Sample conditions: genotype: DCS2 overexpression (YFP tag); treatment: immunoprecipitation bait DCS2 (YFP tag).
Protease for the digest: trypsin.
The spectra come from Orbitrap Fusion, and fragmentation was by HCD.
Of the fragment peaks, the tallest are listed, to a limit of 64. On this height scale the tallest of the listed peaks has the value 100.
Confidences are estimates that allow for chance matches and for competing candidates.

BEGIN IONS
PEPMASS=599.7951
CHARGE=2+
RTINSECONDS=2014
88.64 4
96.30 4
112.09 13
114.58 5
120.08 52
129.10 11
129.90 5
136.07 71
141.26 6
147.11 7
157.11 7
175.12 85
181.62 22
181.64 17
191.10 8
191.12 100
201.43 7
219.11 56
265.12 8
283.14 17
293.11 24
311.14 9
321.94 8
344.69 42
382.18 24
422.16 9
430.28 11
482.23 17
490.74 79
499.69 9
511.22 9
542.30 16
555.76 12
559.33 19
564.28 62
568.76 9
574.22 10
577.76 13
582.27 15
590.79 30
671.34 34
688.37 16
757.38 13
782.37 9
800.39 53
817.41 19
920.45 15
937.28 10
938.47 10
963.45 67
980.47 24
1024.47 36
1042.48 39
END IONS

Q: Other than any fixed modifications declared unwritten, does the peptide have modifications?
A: Nope.

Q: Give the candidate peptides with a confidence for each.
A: AFYEEEVRR, probability 99%

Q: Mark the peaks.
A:
112.09: imm R-NH3
120.08: imm F
136.07: imm Y
157.11: y(1)-H2O+
175.12: y(1)+
191.12: a(2)+
219.11: b(2)+
265.12: internal-YE-CO
283.14: internal-FY-CO
293.11: internal-YE
311.14: internal-FY
344.69: y(5)++
382.18: b(3)+
422.16: internal-YEE
430.28: y(3)+
482.23: y(7)-NH3++
490.74: y(7)++
511.22: b(4)+
542.30: y(4)-NH3+
555.76: y(8)-NH3++
559.33: y(4)+
564.28: y(8)++
590.79: parent-H2O++
671.34: y(5)-NH3+
688.37: y(5)+
800.39: y(6)-NH3+
817.41: y(6)+
963.45: y(7)-NH3+
980.47: y(7)+
1024.47: b(8)+

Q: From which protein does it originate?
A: V-type proton ATPase subunit d1 (VHA-d1, Q9LJI5), residues 292 to 300; it is shared, with other genes numbering 4.

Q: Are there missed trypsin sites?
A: The count is 1, after R8.